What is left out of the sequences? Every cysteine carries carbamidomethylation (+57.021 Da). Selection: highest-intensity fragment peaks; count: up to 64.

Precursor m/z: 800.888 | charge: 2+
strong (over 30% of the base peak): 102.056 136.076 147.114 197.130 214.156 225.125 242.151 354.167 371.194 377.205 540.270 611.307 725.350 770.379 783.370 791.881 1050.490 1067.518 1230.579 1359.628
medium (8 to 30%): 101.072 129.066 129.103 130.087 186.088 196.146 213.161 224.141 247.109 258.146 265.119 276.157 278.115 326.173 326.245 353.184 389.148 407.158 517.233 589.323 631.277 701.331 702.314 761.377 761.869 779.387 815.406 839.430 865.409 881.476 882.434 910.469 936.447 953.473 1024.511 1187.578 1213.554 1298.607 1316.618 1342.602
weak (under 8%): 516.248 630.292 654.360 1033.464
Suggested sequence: QLEYNAR[Deamidated]NAYTEK
Assignment confidence: 98%
PTMs: citrullination on R7; Monoisotopic mass: 1599.7529 Da; Intensity explained: 74%; Measured neutral mass: 1599.761 Da; Residues the ladder does not order: Q1-L2
Labelled peaks: 101.072 a1, 102.056 immonium E, 129.103 y1-H2O, 130.087 y1-NH3, 136.076 immonium Y, 147.114 y1, 186.088 internal NA, 214.156 a2, 224.141 b2-H2O, 225.125 b2-NH3, 242.151 b2, 247.109 internal YT-H2O, 258.146 y2-H2O, 265.119 internal YT, 276.157 y2, 278.115 internal YN, 353.184 b3-H2O, 354.167 b3-NH3, 371.194 b3, 377.205 y3, 389.148 internal EYN-H2O, 407.158 internal EYN, 516.248 b4-H2O, 517.233 b4-NH3, 540.270 y4, 611.307 y5, 630.292 b5-H2O, 631.277 b5-NH3, 701.331 b6-H2O, 702.314 b6-NH3, 725.350 y6, 791.881 prec-H2O++, 865.409 y7-NH3, 882.434 y7, 936.447 y8-NH3, 953.473 y8, 1050.490 y9-NH3, 1067.518 y9, 1213.554 y10-NH3, 1230.579 y10, 1342.602 y11-NH3, 1359.628 y11

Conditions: The sample was obtained from Homo sapiens. The sample: material: saliva; clinical group: healthy. The protease used was trypsin. These are HCD spectra.